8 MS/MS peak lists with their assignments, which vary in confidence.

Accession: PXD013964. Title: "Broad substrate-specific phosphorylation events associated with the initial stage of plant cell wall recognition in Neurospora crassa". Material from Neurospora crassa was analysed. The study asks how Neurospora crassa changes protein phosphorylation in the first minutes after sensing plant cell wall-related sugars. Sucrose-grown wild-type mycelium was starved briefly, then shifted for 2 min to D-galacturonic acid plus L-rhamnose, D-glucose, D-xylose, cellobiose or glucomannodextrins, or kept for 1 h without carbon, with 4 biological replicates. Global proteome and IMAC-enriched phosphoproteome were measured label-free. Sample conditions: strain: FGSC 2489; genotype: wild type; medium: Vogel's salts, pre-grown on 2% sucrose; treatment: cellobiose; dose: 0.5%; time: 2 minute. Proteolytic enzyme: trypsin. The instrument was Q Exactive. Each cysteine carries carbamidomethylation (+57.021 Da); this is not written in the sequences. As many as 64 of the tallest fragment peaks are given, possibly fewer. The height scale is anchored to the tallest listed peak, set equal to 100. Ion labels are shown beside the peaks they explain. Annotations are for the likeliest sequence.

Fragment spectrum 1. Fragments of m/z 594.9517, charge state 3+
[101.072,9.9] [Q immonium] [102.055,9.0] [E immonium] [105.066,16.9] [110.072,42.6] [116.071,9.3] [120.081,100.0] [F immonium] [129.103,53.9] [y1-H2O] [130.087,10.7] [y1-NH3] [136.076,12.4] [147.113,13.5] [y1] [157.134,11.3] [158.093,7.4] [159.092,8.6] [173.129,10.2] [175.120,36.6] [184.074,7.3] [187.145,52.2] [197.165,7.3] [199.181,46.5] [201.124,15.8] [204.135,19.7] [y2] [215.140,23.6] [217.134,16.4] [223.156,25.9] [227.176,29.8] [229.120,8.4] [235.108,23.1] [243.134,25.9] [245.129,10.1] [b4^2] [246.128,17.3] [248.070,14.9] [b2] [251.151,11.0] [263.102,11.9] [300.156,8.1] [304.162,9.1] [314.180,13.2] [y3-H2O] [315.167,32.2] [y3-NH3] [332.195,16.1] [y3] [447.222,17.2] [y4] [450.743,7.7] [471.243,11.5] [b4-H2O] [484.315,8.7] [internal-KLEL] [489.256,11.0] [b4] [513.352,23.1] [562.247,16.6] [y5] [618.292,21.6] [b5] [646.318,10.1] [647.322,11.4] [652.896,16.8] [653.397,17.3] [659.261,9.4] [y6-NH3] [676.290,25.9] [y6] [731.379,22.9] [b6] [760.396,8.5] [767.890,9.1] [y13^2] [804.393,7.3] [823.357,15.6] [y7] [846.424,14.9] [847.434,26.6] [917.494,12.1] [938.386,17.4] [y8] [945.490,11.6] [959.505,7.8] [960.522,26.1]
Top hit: SCKLELLDFNDDQGK isolated at M+1
Match confidence: secure, 99%
Theoretical neutral mass: 1780.8302 Da
Explained intensity: 41%
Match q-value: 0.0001

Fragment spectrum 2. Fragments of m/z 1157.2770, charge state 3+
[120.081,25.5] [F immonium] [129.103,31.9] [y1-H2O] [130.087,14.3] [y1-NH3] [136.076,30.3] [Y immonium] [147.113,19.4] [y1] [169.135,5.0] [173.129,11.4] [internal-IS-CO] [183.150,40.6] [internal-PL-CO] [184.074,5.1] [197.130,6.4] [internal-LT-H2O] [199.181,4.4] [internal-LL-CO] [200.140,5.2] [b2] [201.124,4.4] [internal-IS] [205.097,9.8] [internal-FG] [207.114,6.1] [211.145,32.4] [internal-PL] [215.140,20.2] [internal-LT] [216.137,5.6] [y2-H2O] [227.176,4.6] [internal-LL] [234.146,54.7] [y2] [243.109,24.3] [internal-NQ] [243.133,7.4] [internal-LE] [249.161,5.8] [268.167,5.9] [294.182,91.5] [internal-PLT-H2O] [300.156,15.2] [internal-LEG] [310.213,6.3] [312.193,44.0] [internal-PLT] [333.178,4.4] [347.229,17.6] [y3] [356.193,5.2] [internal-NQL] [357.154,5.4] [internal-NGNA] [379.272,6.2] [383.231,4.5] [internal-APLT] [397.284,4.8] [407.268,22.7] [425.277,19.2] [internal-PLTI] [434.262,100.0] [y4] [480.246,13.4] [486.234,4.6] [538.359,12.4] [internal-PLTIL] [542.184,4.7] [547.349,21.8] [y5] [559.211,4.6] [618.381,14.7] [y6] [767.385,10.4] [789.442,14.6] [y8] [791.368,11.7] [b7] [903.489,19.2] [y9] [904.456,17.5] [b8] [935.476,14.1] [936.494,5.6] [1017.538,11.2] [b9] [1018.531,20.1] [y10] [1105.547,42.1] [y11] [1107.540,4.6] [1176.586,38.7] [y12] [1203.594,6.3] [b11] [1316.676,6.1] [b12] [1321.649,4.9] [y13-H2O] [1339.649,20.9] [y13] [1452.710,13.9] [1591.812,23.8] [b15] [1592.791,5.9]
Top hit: AKDAYNQLLEGLFGAPLTILYASDNGNAISLSK isolated at M+2
Match confidence: secure, 99%
Theoretical neutral mass: 3466.7984 Da
Explained intensity: 86%
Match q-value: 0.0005

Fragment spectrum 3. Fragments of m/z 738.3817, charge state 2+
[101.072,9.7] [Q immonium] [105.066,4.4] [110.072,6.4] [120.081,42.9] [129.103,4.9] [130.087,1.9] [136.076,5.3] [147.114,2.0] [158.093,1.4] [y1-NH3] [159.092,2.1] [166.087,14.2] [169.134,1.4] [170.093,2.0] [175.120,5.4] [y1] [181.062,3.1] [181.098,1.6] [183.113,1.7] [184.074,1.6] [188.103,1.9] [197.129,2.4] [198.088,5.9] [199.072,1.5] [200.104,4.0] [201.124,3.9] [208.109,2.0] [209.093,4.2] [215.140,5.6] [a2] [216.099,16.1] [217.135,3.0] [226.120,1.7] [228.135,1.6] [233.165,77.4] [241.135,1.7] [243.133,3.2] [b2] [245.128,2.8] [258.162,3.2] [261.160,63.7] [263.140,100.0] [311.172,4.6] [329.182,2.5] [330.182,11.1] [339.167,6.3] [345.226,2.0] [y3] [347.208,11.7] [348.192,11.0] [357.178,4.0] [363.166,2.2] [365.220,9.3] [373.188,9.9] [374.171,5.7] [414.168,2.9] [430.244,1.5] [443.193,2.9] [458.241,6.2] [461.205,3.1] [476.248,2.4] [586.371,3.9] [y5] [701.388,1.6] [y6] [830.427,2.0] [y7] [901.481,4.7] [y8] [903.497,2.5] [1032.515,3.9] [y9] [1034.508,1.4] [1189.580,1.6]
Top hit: ELAQMAEDLQIGR isolated at M+2
Match confidence: uncertain, 55%

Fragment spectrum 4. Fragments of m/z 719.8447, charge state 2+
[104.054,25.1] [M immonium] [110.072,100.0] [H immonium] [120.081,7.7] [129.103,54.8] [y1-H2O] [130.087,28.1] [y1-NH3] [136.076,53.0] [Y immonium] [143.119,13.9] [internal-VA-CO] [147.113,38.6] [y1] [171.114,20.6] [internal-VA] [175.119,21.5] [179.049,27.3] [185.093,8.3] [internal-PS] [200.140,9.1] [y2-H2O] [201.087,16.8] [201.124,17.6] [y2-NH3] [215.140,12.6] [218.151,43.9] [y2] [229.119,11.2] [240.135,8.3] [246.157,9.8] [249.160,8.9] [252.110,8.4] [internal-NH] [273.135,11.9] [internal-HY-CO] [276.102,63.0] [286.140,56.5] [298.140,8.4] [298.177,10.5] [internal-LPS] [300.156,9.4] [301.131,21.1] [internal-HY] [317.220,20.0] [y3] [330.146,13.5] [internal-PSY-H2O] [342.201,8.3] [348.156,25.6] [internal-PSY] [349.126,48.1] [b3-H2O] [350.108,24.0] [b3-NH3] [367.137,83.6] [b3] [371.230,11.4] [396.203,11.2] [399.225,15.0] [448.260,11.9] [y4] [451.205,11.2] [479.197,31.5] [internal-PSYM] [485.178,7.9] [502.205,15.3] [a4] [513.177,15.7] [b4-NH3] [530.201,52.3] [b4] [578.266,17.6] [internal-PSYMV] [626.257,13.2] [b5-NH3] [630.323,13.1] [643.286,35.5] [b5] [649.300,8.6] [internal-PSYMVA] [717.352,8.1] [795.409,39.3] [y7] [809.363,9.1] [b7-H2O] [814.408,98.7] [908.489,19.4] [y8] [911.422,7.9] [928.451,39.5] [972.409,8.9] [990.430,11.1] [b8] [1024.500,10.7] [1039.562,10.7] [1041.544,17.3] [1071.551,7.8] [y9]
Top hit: DNHYLPSYMVAK isolated at M+1
Match confidence: secure, 99%
Theoretical neutral mass: 1436.6758 Da
Explained intensity: 64%
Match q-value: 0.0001

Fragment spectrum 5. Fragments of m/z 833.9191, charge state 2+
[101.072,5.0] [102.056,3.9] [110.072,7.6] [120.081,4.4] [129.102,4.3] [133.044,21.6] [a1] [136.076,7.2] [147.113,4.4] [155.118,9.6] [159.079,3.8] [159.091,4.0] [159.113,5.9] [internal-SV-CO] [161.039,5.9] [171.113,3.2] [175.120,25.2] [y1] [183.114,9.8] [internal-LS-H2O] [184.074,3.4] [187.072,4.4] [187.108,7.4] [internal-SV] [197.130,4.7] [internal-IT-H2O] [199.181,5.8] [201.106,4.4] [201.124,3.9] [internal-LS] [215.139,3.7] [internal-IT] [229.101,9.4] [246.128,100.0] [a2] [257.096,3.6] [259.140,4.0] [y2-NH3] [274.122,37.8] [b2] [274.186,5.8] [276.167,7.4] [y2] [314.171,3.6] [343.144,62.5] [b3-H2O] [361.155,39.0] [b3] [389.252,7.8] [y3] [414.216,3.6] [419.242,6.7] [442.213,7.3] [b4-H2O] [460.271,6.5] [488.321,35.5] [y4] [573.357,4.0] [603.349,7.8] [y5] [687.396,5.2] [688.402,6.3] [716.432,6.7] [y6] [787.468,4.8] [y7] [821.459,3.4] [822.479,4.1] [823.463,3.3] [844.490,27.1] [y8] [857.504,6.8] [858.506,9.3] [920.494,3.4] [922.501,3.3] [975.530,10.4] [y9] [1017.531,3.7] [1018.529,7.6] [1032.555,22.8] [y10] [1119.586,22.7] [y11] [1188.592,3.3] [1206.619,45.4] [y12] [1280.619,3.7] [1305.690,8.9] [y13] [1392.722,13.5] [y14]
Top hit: CLSVSSGMGALDVITR isolated at M+1
Match confidence: secure, 99%
Theoretical neutral mass: 1664.8226 Da
Explained intensity: 75%
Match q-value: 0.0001

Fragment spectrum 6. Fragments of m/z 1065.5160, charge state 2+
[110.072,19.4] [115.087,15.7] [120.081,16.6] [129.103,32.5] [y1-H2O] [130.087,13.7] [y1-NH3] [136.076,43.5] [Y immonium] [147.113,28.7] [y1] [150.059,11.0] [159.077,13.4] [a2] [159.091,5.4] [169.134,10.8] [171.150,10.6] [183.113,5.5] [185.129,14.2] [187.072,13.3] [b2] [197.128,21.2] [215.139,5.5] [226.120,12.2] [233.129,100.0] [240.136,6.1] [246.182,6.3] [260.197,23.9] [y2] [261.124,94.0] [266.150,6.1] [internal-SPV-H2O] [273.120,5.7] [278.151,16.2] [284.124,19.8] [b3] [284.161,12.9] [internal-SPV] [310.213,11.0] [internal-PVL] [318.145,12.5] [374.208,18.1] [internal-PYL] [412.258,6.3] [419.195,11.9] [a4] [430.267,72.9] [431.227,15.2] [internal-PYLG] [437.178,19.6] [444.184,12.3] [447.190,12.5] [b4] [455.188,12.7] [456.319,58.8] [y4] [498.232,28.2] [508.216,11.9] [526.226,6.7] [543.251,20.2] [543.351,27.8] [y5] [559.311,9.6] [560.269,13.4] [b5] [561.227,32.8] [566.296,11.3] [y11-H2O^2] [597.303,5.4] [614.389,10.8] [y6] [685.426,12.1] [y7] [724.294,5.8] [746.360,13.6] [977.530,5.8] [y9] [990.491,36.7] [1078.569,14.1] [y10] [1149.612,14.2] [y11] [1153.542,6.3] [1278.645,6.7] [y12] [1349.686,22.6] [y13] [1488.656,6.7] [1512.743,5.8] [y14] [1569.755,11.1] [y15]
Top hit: GEPYLGYAEATYEAASPVLK isolated at M+1
Match confidence: probable, 90%
Theoretical neutral mass: 2128.0365 Da
Explained intensity: 41%
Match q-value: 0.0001

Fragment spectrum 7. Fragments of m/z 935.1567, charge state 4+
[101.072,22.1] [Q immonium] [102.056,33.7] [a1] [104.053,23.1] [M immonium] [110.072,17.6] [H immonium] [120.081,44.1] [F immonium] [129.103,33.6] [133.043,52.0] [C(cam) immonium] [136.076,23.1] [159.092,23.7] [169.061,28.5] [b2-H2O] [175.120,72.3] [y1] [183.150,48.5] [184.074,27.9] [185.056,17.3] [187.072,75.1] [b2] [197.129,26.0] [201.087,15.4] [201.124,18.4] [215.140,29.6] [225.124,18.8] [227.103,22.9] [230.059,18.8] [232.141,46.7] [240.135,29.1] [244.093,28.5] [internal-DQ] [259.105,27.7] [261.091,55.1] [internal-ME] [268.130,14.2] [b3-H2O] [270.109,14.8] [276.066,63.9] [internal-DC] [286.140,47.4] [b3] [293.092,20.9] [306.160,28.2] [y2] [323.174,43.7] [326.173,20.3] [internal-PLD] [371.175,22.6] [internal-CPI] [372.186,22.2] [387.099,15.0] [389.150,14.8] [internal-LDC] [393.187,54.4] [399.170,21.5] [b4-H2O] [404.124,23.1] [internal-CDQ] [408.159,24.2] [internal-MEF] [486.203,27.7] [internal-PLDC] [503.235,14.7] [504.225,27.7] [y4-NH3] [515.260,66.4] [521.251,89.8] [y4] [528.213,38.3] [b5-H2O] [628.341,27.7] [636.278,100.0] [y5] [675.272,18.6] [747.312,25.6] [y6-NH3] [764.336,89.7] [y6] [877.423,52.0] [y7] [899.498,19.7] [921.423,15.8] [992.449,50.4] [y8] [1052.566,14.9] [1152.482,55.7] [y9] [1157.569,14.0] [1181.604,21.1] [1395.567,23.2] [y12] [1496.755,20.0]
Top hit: EGVMEFLLANHPLDCPICDQGGECDLQDQSMR isolated at M+3
Match confidence: favoured, 70%
Next best: EGVMEFLLAN[Deamidated]HPLDCPICDQGGECDLQDQSMR isolated at M+2, outside chance, 15%
The extra dalton could be deamidation or an isotope peak.

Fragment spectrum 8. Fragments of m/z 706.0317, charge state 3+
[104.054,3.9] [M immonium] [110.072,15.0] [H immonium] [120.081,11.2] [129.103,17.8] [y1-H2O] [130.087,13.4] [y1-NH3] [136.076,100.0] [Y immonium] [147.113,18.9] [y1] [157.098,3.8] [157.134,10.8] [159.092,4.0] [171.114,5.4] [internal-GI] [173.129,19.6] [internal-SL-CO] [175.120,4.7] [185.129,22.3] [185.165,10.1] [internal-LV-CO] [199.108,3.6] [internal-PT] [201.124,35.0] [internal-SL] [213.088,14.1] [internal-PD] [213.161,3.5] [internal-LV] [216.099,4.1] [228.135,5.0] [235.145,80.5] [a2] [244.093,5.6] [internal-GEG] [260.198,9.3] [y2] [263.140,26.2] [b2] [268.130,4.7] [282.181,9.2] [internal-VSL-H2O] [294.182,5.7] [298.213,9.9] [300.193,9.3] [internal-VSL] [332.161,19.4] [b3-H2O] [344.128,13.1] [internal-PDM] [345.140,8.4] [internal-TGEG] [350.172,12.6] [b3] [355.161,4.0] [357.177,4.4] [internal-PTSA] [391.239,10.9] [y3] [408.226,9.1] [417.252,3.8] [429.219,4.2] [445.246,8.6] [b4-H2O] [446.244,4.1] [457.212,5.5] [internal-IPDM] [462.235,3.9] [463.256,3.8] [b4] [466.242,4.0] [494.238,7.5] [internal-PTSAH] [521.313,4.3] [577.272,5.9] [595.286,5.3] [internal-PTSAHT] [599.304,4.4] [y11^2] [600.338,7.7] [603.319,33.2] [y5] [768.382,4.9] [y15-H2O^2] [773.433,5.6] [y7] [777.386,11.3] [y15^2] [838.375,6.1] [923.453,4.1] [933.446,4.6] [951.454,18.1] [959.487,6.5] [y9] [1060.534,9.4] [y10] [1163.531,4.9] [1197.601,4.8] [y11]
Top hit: YVSLVPTSAHTGEGIPDMLK isolated at M+1
Match confidence: secure, 99%
Theoretical neutral mass: 2114.0718 Da
Explained intensity: 77%
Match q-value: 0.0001